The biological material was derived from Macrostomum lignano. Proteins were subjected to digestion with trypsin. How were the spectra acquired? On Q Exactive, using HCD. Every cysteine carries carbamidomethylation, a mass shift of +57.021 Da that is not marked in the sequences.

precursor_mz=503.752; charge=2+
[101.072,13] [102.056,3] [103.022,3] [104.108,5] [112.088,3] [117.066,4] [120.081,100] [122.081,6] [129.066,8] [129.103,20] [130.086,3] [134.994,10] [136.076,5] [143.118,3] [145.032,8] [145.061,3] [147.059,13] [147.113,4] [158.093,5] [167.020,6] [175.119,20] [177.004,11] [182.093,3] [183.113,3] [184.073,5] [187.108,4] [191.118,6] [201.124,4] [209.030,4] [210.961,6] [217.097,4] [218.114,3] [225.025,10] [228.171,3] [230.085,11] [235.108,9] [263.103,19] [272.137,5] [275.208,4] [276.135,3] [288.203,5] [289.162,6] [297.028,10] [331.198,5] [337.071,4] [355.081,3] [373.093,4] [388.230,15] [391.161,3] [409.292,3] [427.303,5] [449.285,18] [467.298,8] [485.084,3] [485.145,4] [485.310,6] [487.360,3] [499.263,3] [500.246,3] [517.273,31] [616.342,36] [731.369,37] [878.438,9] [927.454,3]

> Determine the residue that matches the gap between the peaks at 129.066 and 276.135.
Here the gap is 147.069, a match for phenylalanine (F) with its residue mass of 147.068.

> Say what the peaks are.
175.12 y1, 289.16 y2, 388.23 y3, 517.27 y4, 616.34 y5, 731.37 y6, 878.44 y7, 129.07 b2, 276.14 b3, 391.16 b4, 158.09 y1-NH3, 272.14 y2-NH3, 499.26 y4-H2O, 500.25 y4-NH3, 101.07 a2, 235.11 FD-CO internal, 263.10 FD internal, 102.06 E immonium, 112.09 R-NH3 immonium, 120.08 F immonium

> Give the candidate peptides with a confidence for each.
GAFDVEVNR
Estimated probability: 0.99